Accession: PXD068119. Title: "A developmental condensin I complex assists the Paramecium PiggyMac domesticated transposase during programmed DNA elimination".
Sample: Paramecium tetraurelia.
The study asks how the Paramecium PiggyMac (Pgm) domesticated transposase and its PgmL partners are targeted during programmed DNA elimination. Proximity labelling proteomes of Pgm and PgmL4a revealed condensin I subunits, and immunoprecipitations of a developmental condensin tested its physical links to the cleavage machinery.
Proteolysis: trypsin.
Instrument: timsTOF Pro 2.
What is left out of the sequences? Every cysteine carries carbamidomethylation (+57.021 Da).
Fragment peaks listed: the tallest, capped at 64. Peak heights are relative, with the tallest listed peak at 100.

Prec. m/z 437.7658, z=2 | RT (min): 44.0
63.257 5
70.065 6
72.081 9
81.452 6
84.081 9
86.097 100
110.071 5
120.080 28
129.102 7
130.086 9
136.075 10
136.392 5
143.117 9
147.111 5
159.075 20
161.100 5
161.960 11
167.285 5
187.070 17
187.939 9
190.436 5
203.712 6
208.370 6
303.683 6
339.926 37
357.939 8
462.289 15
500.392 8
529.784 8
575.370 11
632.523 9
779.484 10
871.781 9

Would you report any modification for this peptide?
No.

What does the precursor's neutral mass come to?
The calculation (m/z − 1.00728) × 2 returns 873.517 Da.

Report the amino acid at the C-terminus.
Lysine, i.e. K.

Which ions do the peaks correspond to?
- Imm-K-NH3, 84.081
- Imm-L/I, 86.097
- y1-H2O+, 129.102
- y1-NH3+, 130.086
- y1+, 147.111
- a2+, 159.075
- b2+, 187.070
- y4+, 462.289
- y5+, 575.370

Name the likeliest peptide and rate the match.
1. DALLLTTK, probability 95%

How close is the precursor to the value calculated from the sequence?
The calculated value is m/z 437.7658, and the resulting error is -0.1 ppm.

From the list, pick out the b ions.
b2.

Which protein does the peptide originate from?
Proteasome alpha-type subunits domain-containing protein (GSPATT00029760001, A0BKR2), residues 184 to 191; the same sequence is also encoded elsewhere (other genes: 3).